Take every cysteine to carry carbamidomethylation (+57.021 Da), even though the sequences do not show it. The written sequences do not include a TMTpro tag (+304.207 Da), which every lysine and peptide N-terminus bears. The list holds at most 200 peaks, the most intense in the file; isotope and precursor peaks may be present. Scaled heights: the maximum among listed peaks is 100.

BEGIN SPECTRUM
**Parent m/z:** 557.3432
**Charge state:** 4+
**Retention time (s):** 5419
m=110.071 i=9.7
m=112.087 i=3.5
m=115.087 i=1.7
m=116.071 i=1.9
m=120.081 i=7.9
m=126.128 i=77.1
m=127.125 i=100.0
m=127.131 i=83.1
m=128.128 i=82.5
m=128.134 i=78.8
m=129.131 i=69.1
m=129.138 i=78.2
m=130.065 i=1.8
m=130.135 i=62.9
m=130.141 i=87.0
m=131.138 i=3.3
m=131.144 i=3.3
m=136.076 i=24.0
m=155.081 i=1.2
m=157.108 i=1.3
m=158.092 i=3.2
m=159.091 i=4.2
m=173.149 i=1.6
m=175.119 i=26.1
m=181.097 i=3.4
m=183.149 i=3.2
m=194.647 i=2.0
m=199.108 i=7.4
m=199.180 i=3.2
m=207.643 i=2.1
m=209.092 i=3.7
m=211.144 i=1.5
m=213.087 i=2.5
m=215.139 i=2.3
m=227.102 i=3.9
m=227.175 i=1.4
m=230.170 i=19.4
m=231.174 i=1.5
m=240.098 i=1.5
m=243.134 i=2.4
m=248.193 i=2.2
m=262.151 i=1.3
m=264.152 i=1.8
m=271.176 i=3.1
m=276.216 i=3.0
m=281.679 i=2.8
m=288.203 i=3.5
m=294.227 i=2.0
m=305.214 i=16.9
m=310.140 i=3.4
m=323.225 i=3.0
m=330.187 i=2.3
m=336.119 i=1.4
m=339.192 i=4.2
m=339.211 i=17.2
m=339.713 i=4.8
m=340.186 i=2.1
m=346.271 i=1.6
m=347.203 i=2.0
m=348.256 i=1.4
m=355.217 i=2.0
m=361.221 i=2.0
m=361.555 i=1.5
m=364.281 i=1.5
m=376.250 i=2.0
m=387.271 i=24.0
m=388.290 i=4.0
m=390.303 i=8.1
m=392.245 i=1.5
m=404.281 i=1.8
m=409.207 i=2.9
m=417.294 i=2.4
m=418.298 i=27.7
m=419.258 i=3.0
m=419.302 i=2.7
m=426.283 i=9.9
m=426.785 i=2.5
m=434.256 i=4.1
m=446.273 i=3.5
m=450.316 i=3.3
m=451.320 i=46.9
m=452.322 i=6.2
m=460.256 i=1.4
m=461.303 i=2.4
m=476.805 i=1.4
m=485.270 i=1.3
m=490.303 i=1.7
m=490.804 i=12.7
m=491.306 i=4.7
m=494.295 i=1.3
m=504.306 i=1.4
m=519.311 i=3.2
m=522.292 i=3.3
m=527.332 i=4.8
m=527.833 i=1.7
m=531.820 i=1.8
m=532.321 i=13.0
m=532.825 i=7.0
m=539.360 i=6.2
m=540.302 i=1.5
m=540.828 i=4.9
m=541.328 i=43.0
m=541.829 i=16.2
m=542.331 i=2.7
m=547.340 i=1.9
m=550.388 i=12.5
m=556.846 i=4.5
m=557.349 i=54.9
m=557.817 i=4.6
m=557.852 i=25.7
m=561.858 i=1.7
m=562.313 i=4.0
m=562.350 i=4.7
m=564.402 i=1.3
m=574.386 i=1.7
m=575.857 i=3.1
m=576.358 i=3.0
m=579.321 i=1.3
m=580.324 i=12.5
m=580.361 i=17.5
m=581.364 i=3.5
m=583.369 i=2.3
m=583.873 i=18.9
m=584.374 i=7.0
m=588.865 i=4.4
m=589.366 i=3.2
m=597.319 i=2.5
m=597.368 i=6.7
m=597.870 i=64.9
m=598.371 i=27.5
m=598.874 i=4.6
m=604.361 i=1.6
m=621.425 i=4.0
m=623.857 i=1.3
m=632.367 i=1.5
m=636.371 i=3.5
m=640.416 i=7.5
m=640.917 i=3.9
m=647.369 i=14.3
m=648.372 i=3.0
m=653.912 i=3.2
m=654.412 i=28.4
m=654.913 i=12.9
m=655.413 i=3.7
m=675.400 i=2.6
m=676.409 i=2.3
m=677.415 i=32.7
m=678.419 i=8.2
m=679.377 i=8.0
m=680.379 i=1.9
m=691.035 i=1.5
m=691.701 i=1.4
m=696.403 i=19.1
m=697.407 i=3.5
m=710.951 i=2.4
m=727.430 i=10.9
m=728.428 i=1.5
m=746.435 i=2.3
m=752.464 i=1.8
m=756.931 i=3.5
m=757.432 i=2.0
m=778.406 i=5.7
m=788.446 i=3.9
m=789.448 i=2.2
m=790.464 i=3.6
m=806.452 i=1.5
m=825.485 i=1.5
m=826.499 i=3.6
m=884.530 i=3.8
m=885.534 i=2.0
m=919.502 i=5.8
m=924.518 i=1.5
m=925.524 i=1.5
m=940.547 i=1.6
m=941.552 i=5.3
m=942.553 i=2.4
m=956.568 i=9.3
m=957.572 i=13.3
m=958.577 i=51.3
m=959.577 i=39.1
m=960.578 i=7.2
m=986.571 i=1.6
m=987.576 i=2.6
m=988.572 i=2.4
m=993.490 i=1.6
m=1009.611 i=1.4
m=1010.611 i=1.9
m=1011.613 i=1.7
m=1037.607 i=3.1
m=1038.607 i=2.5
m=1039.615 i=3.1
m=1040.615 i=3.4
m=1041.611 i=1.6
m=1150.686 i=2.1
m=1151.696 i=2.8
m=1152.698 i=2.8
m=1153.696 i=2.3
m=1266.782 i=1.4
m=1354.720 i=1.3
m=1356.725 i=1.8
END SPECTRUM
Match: NKETLIIEPEK
Match probability: 0.99
Calculated monoisotopic mass: 2225.3453 Da | Precursor error: -0.7 ppm | Bond coverage: 10 of 10 | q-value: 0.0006 | Organism: Homo sapiens | Precursor neutral mass: 2225.344 Da | Order taken from the database: none
What each peak is: [(451.320, "y1"), (580.361, "y2"), (677.415, "y3"), (339.211, "y3 2+"), (806.452, "y4"), (419.258, "b1"), (426.283, "b2 2+"), (490.804, "b3 2+"), (541.328, "b4 2+"), (597.870, "b5 2+"), (654.412, "b6 2+"), (710.951, "b7 2+"), (562.350, "y2-H2O"), (281.679, "y2-H2O 2+"), (788.446, "y4-H2O"), (532.321, "b4-H2O 2+"), (588.865, "b5-H2O 2+"), (340.186, "int. IEP"), (305.214, "tag ion"), (126.128, "tag reporter"), (127.125, "tag reporter"), (127.131, "tag reporter"), (128.128, "tag reporter"), (128.134, "tag reporter"), (129.131, "tag reporter"), (129.138, "tag reporter"), (130.135, "tag reporter"), (130.141, "tag reporter"), (131.138, "tag reporter"), (131.144, "tag reporter"), (339.713, "y3 2+ iso1"), (426.785, "b2 2+ iso1"), (452.322, "y1 iso1"), (491.306, "b3 2+ iso1"), (532.825, "b4-H2O 2+ iso1"), (541.829, "b4 2+ iso1"), (542.331, "b4 2+ iso2"), (581.364, "y2 iso1"), (589.366, "b5-H2O 2+ iso1"), (598.371, "b5 2+ iso1"), (598.874, "b5 2+ iso2"), (654.913, "b6 2+ iso1"), (655.413, "b6 2+ iso2"), (678.419, "y3 iso1"), (789.448, "y4-H2O iso1")]

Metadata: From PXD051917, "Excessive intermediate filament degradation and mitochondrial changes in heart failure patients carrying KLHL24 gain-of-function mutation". The sample is from Homo sapiens. Cleaved with trypsin. Acquisition details: instrument Orbitrap Exploris 480, fragmentation HCD.